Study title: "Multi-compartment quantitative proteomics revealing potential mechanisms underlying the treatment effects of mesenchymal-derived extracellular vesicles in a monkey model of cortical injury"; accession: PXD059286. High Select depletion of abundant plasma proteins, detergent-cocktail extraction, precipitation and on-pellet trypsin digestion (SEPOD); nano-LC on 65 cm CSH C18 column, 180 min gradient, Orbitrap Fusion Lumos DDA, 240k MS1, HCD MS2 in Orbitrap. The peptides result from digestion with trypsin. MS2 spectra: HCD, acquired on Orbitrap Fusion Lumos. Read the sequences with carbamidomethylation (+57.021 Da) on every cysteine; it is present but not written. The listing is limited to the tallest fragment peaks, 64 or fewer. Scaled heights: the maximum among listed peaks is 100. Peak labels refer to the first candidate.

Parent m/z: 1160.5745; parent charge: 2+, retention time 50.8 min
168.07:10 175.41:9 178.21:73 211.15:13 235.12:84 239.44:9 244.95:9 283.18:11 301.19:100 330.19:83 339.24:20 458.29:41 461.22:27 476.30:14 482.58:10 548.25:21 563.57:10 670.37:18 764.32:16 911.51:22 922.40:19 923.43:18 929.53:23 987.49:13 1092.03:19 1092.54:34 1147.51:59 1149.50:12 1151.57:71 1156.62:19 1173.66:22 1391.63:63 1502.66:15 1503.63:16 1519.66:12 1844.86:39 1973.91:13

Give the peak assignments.
301.19 = y3 +PGK, 461.22 = y4 +C, 548.25 = y5 +S, 764.32 = y7 +SE, 922.40 = y9 +SA, 1147.51 = y11 +PQ, 1391.63 = y13 +PF, 1519.66 = y14 +Q, 1844.86 = y17 +PDI, 1092.03 = y20²⁺ +PLK, 235.12 = b2 +HP, 476.30 = b4 +LK, 929.53 = b8, 1173.66 = b10 +PF, 283.18 = y3-H2O, 1502.66 = y14-NH3, 330.19 = b3-H2O, 458.29 = b4-H2O, 670.37 = b6-H2O, 911.51 = b8-H2O, 1156.62 = b10-NH3, 1151.57 = precursor-H2O²⁺, 211.15 = int. PL, 339.24 = int. PLK, 1092.54 = y20²⁺ iso1

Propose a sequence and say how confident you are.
{"HPLKPDIQPFPQSASESCPGK": "99%"}

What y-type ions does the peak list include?
y3, y4, y5, y7, y9, y11, y13, y14, y17 and y20.

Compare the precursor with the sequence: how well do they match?
By calculation the m/z is 1160.5732, which means an error of +1.2 ppm.

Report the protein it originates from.
Histidine-rich glycoprotein (HRG, F6ZZL9), residues 487 to 507; it is shared, with other genes numbering 1.